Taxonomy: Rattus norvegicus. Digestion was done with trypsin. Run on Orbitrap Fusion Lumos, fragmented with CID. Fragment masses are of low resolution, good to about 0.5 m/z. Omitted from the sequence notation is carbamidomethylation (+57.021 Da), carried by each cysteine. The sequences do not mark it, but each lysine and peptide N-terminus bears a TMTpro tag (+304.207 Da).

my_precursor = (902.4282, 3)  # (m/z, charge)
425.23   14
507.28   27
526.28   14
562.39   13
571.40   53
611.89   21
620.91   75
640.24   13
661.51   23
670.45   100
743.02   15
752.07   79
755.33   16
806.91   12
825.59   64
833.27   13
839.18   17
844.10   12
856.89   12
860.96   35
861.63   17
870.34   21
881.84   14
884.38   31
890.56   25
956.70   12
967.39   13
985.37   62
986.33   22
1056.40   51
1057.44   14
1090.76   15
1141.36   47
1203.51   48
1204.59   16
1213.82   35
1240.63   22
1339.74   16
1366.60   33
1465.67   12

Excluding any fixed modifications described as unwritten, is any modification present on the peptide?
No modification to report.

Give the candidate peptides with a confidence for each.
DSPPPGTQGVVYFADDDNTYSR
Confidence: 99%

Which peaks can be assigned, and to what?
425.23: y3 +YSR, 526.28: y4 +T, 640.24: y5 +N, 755.33: y6 +D, 870.34: y7 +D, 985.37: y8 +D, 1056.40: y9 +A, 1203.51: y10 +F, 1366.60: y11 +Y, 1465.67: y12 +V, 507.28: b2 +DS, 571.40: b9++, 1240.63: b10 +V, 620.91: b10++, 1339.74: b11 +V, 670.45: b11++, 752.07: b12++ +Y, 825.59: b13++ +F, 860.96: b14++ +A, 1090.76: b18++, 1141.36: b19++ +T, 967.39: y8-H2O, 661.51: b11-H2O++, 743.02: b12-H2O++, 1213.82: b20-H2O++, 986.33: y8 M+1, 1057.44: y9 M+1, 1204.59: y10 M+1

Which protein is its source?
Galactosylgalactosylxylosylprotein 3-beta-glucuronosyltransferase (B3gat3, F7FLQ5), residues 180 to 201; it is shared, with other genes numbering 1.

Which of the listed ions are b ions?
b2, b9, b10, b11, b12, b13, b14, b18 and b19.

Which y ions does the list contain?
y3, y4, y5, y6, y7, y8, y9, y10, y11 and y12.

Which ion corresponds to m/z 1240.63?
m/z 1240.63 is identified as b10, representing the first 10 residues (DSPPPGTQGV), charge 1+.